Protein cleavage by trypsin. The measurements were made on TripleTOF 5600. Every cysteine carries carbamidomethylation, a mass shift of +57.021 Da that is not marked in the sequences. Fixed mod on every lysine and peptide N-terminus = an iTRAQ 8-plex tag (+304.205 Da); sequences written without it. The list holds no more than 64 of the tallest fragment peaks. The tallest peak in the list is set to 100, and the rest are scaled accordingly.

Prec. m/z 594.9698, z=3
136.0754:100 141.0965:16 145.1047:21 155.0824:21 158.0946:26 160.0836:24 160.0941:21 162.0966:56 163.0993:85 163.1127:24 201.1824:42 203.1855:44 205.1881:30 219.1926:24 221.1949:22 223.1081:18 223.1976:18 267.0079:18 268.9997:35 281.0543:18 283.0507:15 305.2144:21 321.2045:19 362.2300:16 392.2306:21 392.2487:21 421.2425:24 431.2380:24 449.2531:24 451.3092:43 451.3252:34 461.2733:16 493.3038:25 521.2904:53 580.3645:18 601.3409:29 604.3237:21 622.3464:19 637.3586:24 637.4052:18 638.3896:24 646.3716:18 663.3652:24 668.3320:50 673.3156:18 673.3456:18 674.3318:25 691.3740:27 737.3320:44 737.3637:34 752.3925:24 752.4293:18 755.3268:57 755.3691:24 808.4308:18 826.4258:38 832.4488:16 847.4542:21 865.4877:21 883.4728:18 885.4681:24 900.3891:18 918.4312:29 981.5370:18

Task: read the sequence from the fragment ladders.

A neutral mass of 1781.888 Da follows from the precursor at m/z 594.9698 with charge 3+.

y series from the C-terminal end, starting value H2O + H+ (19.018):
y1 451.3252: +432.3074 = K(+304.21)
y2 580.3645: +129.0393 = E
y4 752.4293: +172.0648 = tentatively A + T, or D + G, order unknown
Step from the last y ion to MH+: 1030.47 = a gap of unknown composition

b ions read from the N-terminal end; the starting point is a proton (1.007):
b1 392.2487: +391.2414 = S with the terminal +304.21
b2 521.2904: +129.0417 = E
b3 668.3320: +147.0416 = M(+15.99)
b4 755.3691: +87.0371 = S
b5 918.4312: +163.0621 = Y

Joining the ladders at b 918.4312 and y 752.4293: 113.04 = L/I

Result: SEM[+15.9949]SYL[gap 172.0648]EK, incomplete where a mass is shown. Read L as L or I.

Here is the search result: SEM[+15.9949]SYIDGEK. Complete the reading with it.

Gap 172.0648 -> DG (172.048)
Peptide mass: 1781.897 Da (calculated).

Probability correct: 0.99
Assigned peaks: 136.08 [imm. Y] | 521.29 [b2] | 668.33 [b3] | 737.33 [b4-H2O] | 451.33 [y1] | 918.43 [b5] | 493.30 [a2] | 755.37 [b4] | 865.49 [y5] | 305.21 [whole tag] | 392.25 [b1] | 580.36 [y2] | 752.43 [y4]